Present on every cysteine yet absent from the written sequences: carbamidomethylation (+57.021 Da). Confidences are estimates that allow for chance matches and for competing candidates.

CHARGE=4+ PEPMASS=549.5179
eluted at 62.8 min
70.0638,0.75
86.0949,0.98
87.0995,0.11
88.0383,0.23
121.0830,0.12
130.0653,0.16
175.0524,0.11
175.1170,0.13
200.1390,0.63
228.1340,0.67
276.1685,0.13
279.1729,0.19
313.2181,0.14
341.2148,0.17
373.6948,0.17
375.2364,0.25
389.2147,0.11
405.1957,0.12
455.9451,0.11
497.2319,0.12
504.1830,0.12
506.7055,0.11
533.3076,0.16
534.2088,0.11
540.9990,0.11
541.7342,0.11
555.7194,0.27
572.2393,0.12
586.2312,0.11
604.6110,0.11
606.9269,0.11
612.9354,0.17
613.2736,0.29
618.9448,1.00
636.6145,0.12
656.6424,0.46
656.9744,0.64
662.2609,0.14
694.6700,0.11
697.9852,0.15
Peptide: NLIPTGLHGHGWEPDASVTR plus a potassium ion in place of a proton (+37.956 Da), site not determined
Chance of being right: 40%
Other contenders: other, 60%
Neutral mass: 2194.042 Da
Assignments:
m/z 175.1170: y1
m/z 276.1685: y2
m/z 375.2364: y3
m/z 533.3076: y5
m/z 618.9448: y17+++
m/z 656.6424: y18+++
m/z 228.1340: b2
m/z 341.2148: b3
m/z 200.1390: a2
m/z 313.2181: a3
m/z 70.0638: Imm-P
m/z 86.0949: Imm-L/I
m/z 88.0383: Imm-D
m/z 87.0995: Imm-L/I 13C
m/z 656.9744: y18+++ 13C

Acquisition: Sample: Haloferax mediterranei ATCC 33500. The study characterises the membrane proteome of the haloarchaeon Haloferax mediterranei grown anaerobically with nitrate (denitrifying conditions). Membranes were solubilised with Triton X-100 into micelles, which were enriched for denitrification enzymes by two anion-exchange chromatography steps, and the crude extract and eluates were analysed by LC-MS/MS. The sample: strain: R-4 (ATCC 33500); material: membrane fraction (detergent micelles); genotype: wild type; treatment: anaerobic with 50 mM nitrate (denitrifying); time: 6 days anaerobic incubation; medium: 20% salt water with 0.5% yeast extract; extract: Triton X-100 solubilised membrane proteins; method: reversed-phase peptide LC, positive ESI QTOF, Auto MS/MS. Protein cleavage by trypsin. Fragmentation used: CID.